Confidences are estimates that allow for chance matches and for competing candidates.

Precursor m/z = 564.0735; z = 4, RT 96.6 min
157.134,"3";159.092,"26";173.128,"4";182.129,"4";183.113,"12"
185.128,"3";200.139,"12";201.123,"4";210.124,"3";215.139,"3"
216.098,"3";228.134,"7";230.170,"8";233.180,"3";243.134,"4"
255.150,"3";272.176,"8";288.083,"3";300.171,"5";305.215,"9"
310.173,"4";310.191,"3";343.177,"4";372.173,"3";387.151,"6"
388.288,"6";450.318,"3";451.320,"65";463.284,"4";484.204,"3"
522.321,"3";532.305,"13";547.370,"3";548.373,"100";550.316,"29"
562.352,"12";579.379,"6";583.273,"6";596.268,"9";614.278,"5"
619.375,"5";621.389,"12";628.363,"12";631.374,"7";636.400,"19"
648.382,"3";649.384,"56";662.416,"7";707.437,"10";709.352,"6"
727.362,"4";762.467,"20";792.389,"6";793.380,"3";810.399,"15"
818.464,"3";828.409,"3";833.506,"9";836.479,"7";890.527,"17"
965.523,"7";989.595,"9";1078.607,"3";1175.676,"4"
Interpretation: [TMTpro]-GTSVIAGVWLEEAGQK[TMTpro] 99%
Elemental formula: C89[13C]14H167N21[15N]4O30
Intensity explained: 60%
Bond coverage: 14 of 15
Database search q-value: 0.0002
Order not fixed by the main ion series: G1-T2
Peak labels: 451.320 (y1), 649.384 (b4), 550.316 (b3), 159.092 (W immonium), 762.467 (b5), 636.400 (y3), 890.527 (b7), 532.305 (b3-H2O), 562.352 (y2-NH3), 621.389 (a4), 707.437 (y4), 989.595 (b8), 305.215 (cleaved tag), 833.506 (b6), 272.176 (int. WL-CO), 631.374 (b4-H2O), 965.523 (y6), 836.479 (y5), 228.134 (int. AGV), 387.151 (int. EEAG), 579.379 (y2), 619.375 (y3-NH3), 300.171 (int. WL), 343.177 (int. GVW), 1175.676 (b9), 463.284 (b2), 243.134 (int. LE), 157.134 (int. IA-CO), 1078.607 (y7), 522.321 (a3), 310.191 (y3-NH3^2+), 215.139 (int. LE-CO), 185.128 (int. IA), 818.464 (y5-H2O)

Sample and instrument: Species sampled: Rattus norvegicus. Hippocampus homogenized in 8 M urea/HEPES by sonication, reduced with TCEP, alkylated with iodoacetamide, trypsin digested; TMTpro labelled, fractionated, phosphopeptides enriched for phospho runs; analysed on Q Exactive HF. The sample: material: hippocampus; time: young adult (8 weeks old at start); tmt mix: ethanol gavage and water gavage rats; fraction: 6. Protein digestion was performed with trypsin. MS/MS acquired on Q Exactive HF.